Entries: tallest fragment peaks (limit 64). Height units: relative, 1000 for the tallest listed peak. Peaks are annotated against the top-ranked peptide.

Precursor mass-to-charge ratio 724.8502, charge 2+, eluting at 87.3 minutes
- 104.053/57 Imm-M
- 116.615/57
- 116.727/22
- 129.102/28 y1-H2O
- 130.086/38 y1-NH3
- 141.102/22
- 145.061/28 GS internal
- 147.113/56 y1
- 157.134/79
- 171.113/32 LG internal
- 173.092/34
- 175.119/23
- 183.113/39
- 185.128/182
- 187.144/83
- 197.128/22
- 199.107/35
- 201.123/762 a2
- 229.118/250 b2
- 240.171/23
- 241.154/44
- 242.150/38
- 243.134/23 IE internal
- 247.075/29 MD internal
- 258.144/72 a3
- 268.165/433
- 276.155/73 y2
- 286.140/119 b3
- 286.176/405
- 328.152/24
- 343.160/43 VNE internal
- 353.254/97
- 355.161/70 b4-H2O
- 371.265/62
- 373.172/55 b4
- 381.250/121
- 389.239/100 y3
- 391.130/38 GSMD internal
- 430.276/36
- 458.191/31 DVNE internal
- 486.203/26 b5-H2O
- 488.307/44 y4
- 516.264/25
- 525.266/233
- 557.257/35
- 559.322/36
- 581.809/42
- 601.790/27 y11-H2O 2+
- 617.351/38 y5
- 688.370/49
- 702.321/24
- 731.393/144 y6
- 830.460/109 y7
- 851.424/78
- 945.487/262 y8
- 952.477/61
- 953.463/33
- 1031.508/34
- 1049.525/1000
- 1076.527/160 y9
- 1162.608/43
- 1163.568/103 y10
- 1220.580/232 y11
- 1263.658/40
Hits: {"DLGSMDVNEVIEK": "near certain, 99%"}
PTMs: none
Formula: C60H101N15O24S
Theoretical neutral mass: 1447.6865 Da
Precursor error: -0.4 ppm
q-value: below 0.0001
Protein match: Threonine--tRNA ligase (thrS, Q8XE27)
Organism: Escherichia coli
Precursor neutral mass: 1447.686 Da
Looks chimeric with: LATLPTYEEAIAR/2 at m/z 724.39, with y1 175.119, b2 185.128, b3 286.176, y4 430.276, y5 559.322, y7 851.424, y8 952.477, y9 1049.525, y10 1162.608, y11 1263.658

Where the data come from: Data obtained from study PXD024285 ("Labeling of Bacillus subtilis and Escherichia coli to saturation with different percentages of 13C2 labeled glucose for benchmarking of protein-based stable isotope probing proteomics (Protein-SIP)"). The study's record names Escherichia coli and Bacillus subtilis subsp. subtilis 6051-HGW. Proteolysis was carried out with trypsin. Acquisition details: instrument Q Exactive Plus, fragmentation HCD.